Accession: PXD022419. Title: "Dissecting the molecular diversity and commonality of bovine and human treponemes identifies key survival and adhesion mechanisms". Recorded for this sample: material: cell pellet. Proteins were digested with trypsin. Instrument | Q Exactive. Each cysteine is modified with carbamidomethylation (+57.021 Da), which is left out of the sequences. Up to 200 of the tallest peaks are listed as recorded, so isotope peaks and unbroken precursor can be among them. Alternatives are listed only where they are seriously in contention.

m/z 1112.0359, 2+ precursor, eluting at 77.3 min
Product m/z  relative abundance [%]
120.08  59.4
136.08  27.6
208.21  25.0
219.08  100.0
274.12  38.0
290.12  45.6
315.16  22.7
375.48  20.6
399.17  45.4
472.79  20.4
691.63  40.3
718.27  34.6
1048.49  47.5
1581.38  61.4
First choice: M[+15.9949]AAFNPDWIIALGGGSAMDAAK
Estimated confidence: weak
Observed mass: 2222.057 Da
Identified fragments: y12 = 1048.49, b2 = 219.08, b3 = 290.12, PDW internal = 399.17, immonium F = 120.08